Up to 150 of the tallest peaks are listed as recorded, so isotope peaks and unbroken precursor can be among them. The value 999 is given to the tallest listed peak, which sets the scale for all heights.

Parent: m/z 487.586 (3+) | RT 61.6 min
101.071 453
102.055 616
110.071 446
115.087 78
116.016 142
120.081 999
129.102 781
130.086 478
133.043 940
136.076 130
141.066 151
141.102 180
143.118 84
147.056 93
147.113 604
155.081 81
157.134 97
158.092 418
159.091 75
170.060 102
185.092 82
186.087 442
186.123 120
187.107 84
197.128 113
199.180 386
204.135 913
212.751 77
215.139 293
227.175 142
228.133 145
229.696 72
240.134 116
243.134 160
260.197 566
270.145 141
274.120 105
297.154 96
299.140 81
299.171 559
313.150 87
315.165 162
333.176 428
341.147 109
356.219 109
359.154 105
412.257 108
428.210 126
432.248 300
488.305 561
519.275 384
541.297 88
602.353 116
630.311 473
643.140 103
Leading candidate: NAIIELC(cam)QSVE(cam)K, probability 75%; else other, probability 25%
Peak annotations:
101.071 → immonium Q
102.055 → immonium E
129.102 → y1-H2O
130.086 → y1-NH3
133.043 → immonium C(cam)
147.113 → y1
158.092 → a2
186.087 → b2
299.171 → b3
315.165 → y2-H2O
333.176 → y2
356.219 → internal IIE
412.257 → b4
432.248 → y3
519.275 → y4
541.297 → b5
630.311 → y5-NH3

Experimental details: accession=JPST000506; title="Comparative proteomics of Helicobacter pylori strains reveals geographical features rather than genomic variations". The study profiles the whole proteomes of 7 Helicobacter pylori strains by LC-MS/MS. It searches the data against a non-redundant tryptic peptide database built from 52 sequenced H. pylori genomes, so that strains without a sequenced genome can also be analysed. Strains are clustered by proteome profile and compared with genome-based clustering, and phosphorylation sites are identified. Recorded for this sample: organism: Helicobacter pylori. Digestion: trypsin.